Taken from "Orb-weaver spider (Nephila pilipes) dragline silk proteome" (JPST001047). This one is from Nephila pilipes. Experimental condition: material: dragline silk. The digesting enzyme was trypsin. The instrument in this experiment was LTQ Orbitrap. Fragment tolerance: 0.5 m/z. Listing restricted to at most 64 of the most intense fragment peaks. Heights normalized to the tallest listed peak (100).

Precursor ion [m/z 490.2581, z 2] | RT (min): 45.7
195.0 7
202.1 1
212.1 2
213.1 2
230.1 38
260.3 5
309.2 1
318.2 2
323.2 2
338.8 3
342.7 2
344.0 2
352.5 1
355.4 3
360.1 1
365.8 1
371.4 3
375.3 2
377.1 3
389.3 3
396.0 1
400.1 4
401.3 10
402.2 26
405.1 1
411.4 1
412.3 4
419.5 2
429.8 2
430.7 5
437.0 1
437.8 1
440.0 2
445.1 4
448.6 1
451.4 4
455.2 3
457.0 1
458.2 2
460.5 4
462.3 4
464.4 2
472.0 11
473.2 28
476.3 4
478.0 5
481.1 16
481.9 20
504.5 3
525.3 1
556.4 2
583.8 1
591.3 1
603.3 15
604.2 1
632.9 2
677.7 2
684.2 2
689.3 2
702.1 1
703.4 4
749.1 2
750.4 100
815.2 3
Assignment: TQFVDEIK
Match probability: 0.99
Other contenders: none found
Mods: none; Elemental formula: C44H70N10O15; Precursor error: -0.6 ppm; Source protein: Major ampullate spidroin 1D variant 1 (MaSp1D1, A0A8X6QZ34); Position in protein: 133-140; Observed mass: 978.502 Da
Annotated peaks:
- 750.4: y6
- 230.1: b2
- 481.1: p-H2O++
- 603.3: y5
- 260.3: y2
- 476.3: b4
- 703.4: b6-NH3
- 389.3: y3
- 377.1: b3
- 213.1: b2-NH3
- 604.2: y5 isotope